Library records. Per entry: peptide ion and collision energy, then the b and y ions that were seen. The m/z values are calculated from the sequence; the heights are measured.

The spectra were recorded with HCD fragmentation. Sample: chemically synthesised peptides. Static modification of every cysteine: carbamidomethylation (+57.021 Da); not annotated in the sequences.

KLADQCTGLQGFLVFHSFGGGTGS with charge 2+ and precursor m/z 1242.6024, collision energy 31
313.223 ... 26 = b3
428.250 ... 72 = b4
556.309 ... 26 = b5
582.252 ... 24 = y7
669.284 ... 51 = y8
806.343 ... 100 = y9
908.464 ... 33 = b16++
951.980 ... 29 = b17++
953.411 ... 99 = y10
987.493 ... 46 = b9
1025.514 ... 22 = b18++
1052.480 ... 48 = y11
1115.551 ... 45 = b10
1190.081 ... 26 = b23++
1319.641 ... 43 = b12
1369.654 ... 46 = y14
1432.725 ... 33 = b13
1531.794 ... 46 = b14
1678.862 ... 26 = b15

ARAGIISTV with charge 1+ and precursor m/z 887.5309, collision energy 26
219.134 ... 28 = y2
228.146 ... 54 = b2
582.372 ... 50 = b6
669.404 ... 55 = b7
770.452 ... 100 = b8

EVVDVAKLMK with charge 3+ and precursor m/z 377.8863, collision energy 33
147.113 ... 100 = y1
278.153 ... 12 = y2
345.223 ... 19 = y6++
391.237 ... 21 = y3
402.736 ... 15 = y7++
519.332 ... 13 = y4
590.369 ... 61 = y5
689.438 ... 28 = y6
804.465 ... 31 = y7

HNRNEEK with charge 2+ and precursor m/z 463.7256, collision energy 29
147.113 ... 100 = y1
252.109 ... 9 = b2
276.155 ... 21 = y2
326.152 ... 27 = b5++
390.673 ... 75 = b6++
522.253 ... 6 = b4
651.296 ... 44 = b5
675.342 ... 14 = y5
780.338 ... 48 = b6
789.385 ... 64 = y6

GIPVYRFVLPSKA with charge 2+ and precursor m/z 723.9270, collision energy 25
171.113 ... 3 = b2
218.150 ... 6 = y2
268.166 ... 2 = b3
305.182 ... 1 = y3
367.234 ... 1 = b4
402.235 ... 33 = y4
515.319 ... 8 = y5
523.313 ... 1 = b9++
530.297 ... 2 = b5
540.814 ... 1 = y9++
571.840 ... 1 = b10++
614.387 ... 1 = y6
638.874 ... 100 = y11++
679.403 ... 1 = b12++
686.398 ... 1 = b6
695.416 ... 1 = y12++
761.456 ... 1 = y7
833.467 ... 1 = b7
917.557 ... 1 = y8
932.535 ... 7 = b8
1045.619 ... 29 = b9
1080.620 ... 2 = y9
1142.672 ... 1 = b10
1179.688 ... 1 = y10
1229.704 ... 4 = b11
1276.741 ... 6 = y11

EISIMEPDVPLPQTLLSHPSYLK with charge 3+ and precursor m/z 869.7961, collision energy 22
147.113 ... 3 = y1
243.134 ... 7 = b2
330.166 ... 8 = b3
443.250 ... 6 = b4
574.291 ... 7 = b5
607.345 ... 3 = y5
692.385 ... 6 = y12++
703.333 ... 13 = b6
797.454 ... 16 = y14++
846.988 ... 6 = y15++
953.028 ... 100 = y17++
1017.549 ... 27 = y18++
1083.069 ... 27 = y19++
1139.611 ... 5 = y20++
1183.127 ... 10 = y21++
1383.763 ... 3 = y12

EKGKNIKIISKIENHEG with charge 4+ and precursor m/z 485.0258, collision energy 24
205.082 ... 9 = y2
315.166 ... 3 = b3
335.698 ... 4 = b6++
349.659 ... 22 = y6++
399.745 ... 6 = b7++
413.706 ... 3 = y7++
413.931 ... 5 = b11+++
423.238 ... 100 = y11+++
456.184 ... 6 = y4
456.287 ... 5 = b8++
513.764 ... 14 = y9++
560.653 ... 95 = y15+++
570.306 ... 41 = y10++
578.340 ... 25 = b15+++
585.226 ... 15 = y5
603.351 ... 9 = y16+++
620.393 ... 7 = b11++
634.354 ... 61 = y11++
670.388 ... 8 = b6
698.310 ... 10 = y6

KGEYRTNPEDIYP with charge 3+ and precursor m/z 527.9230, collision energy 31
116.071 ... 70 = y1
186.124 ... 1 = b2
279.134 ... 7 = y2
425.214 ... 2 = b7++
473.741 ... 1 = b8++
538.262 ... 6 = b9++
595.775 ... 100 = b10++
652.318 ... 38 = b11++
733.849 ... 5 = b12++
849.421 ... 4 = b7
1190.544 ... 11 = b10
1303.628 ... 6 = b11

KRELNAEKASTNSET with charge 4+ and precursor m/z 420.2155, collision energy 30
120.066 ... 100 = y1
264.169 ... 3 = b4++
347.533 ... 5 = b9+++
356.709 ... 9 = b6++
414.246 ... 3 = b3
421.230 ... 13 = b7++
448.241 ... 8 = b12+++
477.251 ... 15 = b13+++
485.277 ... 9 = b8++
520.796 ... 12 = b9++
527.330 ... 8 = b4
564.312 ... 12 = b10++
614.836 ... 8 = b11++
641.373 ... 8 = b5
671.857 ... 24 = b12++
715.373 ... 16 = b13++
841.453 ... 21 = b7

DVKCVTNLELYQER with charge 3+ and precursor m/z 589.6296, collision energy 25
175.119 ... 5 = y1
215.103 ... 13 = b2
298.145 ... 11 = y4++
304.162 ... 11 = y2
352.176 ... 6 = b6++
354.687 ... 15 = y5++
409.197 ... 12 = b7++
419.209 ... 2 = y6++
432.220 ... 31 = y3
465.739 ... 26 = b8++
475.751 ... 7 = y7++
530.261 ... 18 = b9++
532.772 ... 2 = y8++
586.803 ... 4 = b10++
595.283 ... 100 = y4
602.297 ... 12 = b5
703.344 ... 10 = b6
708.367 ... 99 = y5
776.893 ... 14 = y12++
817.387 ... 34 = b7
837.410 ... 61 = y6
930.471 ... 9 = b8
950.494 ... 10 = y7
1059.514 ... 15 = b9
1064.537 ... 5 = y8
1172.598 ... 3 = b10

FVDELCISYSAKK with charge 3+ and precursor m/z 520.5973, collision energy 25
147.113 ... 2 = y1
217.142 ... 1 = y4++
247.144 ... 15 = b2
275.208 ... 1 = y2
298.674 ... 1 = y5++
342.190 ... 2 = y6++
346.245 ... 1 = y3
362.171 ... 2 = b3
398.732 ... 1 = y7++
433.277 ... 4 = y4
478.747 ... 3 = y8++
491.214 ... 2 = b4
535.289 ... 7 = y9++
596.340 ... 5 = y5
599.810 ... 5 = y10++
604.298 ... 2 = b5
657.324 ... 100 = y11++
683.372 ... 14 = y6
706.858 ... 18 = y12++
764.328 ... 3 = b6
796.456 ... 5 = y7
877.412 ... 1 = b7
956.487 ... 5 = y8
1069.571 ... 1 = y9
1198.614 ... 1 = y10

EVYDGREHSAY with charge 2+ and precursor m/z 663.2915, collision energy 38
182.081 ... 45 = y1
229.118 ... 33 = b2
253.118 ... 13 = y2
477.209 ... 9 = y4
493.720 ... 10 = b8++
549.236 ... 11 = y9++
720.331 ... 8 = b6
819.374 ... 73 = y7
849.374 ... 11 = b7
934.401 ... 71 = y8
986.433 ... 9 = b8
1097.465 ... 100 = y9

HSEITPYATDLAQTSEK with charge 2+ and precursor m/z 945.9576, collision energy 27
225.098 ... 34 = b2
276.155 ... 2 = y2
354.141 ... 20 = b3
363.187 ... 6 = y3
446.225 ... 1 = y8++
464.235 ... 8 = y4
467.225 ... 32 = b4
568.273 ... 40 = b5
592.294 ... 7 = y5
650.314 ... 2 = b12++
662.325 ... 5 = y12++
663.331 ... 9 = y6
712.849 ... 3 = y13++
764.868 ... 2 = b14++
776.415 ... 12 = y7
828.389 ... 3 = b7
877.428 ... 1 = y16++
891.442 ... 6 = y8
899.426 ... 6 = b8
992.490 ... 10 = y9
1000.473 ... 3 = b9
1063.527 ... 11 = y10
1115.500 ... 7 = b10
1226.590 ... 5 = y11
1228.584 ... 4 = b11
1299.622 ... 7 = b12
1323.643 ... 100 = y12
1424.690 ... 40 = y13
1427.680 ... 5 = b13
1528.728 ... 2 = b14
1537.774 ... 13 = y14
1615.760 ... 2 = b15
1666.817 ... 19 = y15
1744.802 ... 2 = b16
1753.849 ... 11 = y16

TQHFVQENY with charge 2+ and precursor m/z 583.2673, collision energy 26
182.081 ... 62 = y1
230.114 ... 9 = b2
296.124 ... 44 = y2
307.158 ... 4 = b5++
367.172 ... 36 = b3
371.188 ... 15 = b6++
425.167 ... 10 = y3
435.709 ... 21 = b7++
492.730 ... 24 = b8++
514.241 ... 56 = b4
532.743 ... 6 = y8++
553.225 ... 8 = y4
613.309 ... 100 = b5
741.368 ... 77 = b6
870.410 ... 75 = b7
936.421 ... 4 = y7
984.453 ... 42 = b8